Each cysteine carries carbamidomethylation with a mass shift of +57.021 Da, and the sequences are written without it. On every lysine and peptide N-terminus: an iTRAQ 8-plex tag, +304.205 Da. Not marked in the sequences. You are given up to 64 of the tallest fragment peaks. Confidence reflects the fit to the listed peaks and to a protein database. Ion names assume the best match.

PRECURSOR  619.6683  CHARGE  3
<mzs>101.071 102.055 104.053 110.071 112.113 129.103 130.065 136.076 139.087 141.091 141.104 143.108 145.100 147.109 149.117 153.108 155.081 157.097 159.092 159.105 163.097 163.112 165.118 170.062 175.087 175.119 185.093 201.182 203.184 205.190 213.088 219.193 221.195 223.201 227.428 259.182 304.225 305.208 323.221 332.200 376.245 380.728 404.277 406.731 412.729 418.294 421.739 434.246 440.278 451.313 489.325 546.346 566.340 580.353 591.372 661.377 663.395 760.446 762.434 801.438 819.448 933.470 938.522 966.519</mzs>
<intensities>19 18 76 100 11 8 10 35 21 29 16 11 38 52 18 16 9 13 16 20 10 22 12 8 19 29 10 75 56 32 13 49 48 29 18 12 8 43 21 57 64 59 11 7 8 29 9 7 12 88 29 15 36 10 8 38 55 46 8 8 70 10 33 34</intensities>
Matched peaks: y1 +K = 451.313, y2 +D = 566.340, y3 +P = 663.395, y3++ = 332.200, y4 +P = 760.446, y4++ = 380.728, b1 +A = 376.245, b2 +L = 489.325, b3 +G = 546.346, b4 +D = 661.377, b5 +T = 762.434, b6 +G = 819.448, b7 +F = 966.519, b6-H2O = 801.438, a7 = 938.522, M immonium = 104.053, tag ion = 305.208
Candidate sequences:
* ALGDTGFMPPDK	firm
Modifications: only the fixed ones
Molecular formula: C69[13C]14H133N19[15N]2O24S
Monoisotopic mass: 1855.9963 Da
Mass error: -7.1 ppm
Explained intensity: 42%

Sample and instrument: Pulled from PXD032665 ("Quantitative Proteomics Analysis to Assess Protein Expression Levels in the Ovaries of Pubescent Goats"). Source species: Capra hircus. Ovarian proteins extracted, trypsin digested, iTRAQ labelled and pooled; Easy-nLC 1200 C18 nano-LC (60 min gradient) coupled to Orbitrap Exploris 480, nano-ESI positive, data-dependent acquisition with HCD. Sample conditions: strain: Anhui white goat; material: ovary; itraq mix: prepubertal and pubertal ovaries. Digestion: trypsin.